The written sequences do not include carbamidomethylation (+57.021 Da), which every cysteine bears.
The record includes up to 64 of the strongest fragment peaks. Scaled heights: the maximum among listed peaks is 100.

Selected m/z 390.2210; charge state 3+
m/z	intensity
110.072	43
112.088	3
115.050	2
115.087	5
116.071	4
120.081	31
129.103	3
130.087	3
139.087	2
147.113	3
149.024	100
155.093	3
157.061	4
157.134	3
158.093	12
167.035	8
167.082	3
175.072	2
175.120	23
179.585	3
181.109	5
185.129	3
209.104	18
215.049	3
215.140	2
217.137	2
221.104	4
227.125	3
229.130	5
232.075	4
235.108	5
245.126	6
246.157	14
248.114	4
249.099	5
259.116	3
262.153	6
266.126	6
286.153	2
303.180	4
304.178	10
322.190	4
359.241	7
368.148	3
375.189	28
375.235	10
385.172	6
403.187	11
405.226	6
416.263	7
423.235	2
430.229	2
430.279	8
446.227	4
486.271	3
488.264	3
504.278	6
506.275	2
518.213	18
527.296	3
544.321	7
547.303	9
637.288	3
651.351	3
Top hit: HALTTTNAIAR [99%]
Matched intensity: 33%; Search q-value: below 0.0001; Source protein: Pyruvate kinase (pyk, A0AAE6M8U2); Location: 351-361; Residues the ladder does not order: H1-A2
Labelled peaks:
110.07 → imm. H
112.09 → imm. R-NH3
158.09 → y1-NH3
175.12 → y1
181.11 → a2
209.10 → b2
229.13 → y2-NH3
246.16 → y2
304.18 → b3-H2O
322.19 → b3
359.24 → y3
405.23 → b4-H2O
423.24 → b4
430.28 → y4
506.28 → b5-H2O
527.30 → y5-NH3
544.32 → y5
Probably co-isolated: HQHDFEISR [z=3] - y2 262.15, b2 266.13, y3 375.24, b3 403.19, y4 504.28, b4 518.21, y5 651.35

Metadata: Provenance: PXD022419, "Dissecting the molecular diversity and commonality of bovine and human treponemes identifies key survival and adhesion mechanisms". Sample conditions: material: cell pellet. Protease: trypsin. Acquired on Q Exactive.